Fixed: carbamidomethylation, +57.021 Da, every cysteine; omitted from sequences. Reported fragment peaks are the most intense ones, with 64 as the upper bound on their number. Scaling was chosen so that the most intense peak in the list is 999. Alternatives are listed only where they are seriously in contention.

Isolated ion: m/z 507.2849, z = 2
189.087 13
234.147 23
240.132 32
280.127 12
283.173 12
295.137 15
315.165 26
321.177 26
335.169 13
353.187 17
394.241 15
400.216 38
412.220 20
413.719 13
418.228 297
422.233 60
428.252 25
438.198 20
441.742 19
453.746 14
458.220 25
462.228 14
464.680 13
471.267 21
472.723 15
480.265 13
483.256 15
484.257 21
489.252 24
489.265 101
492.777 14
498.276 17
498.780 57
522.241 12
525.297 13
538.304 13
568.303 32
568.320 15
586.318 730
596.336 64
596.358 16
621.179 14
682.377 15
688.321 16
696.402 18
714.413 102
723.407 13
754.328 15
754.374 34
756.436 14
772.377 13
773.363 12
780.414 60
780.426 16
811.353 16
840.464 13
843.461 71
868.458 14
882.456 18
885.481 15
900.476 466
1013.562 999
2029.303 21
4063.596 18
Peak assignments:
y2	234.15
y3	321.18
y4	418.23
y5	489.27
y6	586.32
y7	714.41
y8	843.46
y8 2+	422.23
y9	900.48
b4	428.25
b5	525.30
b6	596.34
b8	780.43
y4-H2O	400.22
y6-H2O	568.30
y7-H2O	696.40
y8-NH3 2+	413.72
y9-H2O	882.46
y9-H2O 2+	441.74
precursor-H2O 2+	498.28
precursor-NH3 2+	498.78
precursor	1013.56
int(GEK)	315.17
int(GEKP)	412.22
Peptide call: IGEKPAPSSK, 0.99
Elemental formula: C44H76N12O15 | Calculated monoisotopic mass: 1012.5553 Da | Cleavages seen: 8 of 9 | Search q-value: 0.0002 | Protein's organism: Caulobacter vibrioides

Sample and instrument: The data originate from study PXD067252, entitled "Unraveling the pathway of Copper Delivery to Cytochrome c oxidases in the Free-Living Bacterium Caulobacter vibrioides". The sample derives from Caulobacter vibrioides NA1000. Conditions of this sample: strain: NA1000; material: whole cells. Cleavage enzyme: trypsin. Source instrument: timsTOF Pro.